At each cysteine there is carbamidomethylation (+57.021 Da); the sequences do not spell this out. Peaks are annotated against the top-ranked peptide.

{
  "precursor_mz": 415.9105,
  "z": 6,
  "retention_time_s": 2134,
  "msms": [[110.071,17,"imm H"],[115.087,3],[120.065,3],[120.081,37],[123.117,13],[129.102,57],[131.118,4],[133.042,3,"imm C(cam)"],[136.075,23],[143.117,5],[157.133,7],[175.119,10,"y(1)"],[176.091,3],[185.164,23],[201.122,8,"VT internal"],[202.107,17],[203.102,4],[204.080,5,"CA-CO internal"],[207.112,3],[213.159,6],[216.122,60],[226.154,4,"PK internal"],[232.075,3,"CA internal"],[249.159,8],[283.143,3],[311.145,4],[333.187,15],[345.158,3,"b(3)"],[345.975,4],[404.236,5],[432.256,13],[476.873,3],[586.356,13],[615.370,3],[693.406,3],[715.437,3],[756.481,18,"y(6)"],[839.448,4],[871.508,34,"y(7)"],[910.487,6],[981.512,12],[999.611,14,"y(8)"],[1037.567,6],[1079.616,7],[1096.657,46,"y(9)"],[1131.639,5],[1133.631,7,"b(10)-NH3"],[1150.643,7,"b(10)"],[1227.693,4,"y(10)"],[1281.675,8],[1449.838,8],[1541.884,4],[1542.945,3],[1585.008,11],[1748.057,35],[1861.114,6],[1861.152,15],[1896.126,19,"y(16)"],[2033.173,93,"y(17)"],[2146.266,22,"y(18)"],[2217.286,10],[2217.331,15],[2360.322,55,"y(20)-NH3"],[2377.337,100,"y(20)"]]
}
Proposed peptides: {"LCAIHAKRVTIMPKDIQLARR": 0.99}
PTMs: only the fixed ones | Formula: C108H192N36O27S2 | Monoisotopic mass: 2489.4199 Da | Precursor error: -0.2 ppm | Explained intensity: 49% | Bonds covered: 11 of 20 | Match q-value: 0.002 | Measured neutral mass: 2489.419 Da | Stretches of unproven order: C2-A3, A6-T10, I16-R20

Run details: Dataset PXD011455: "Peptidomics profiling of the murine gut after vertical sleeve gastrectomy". The biological source of the sample is Mus musculus. Sample conditions: extract: 80% acetonitrile supernatant, HLB solid phase extraction, reduced and alkylated peptides. No protease was used to prepare these peptides. MS instrument: Q Exactive.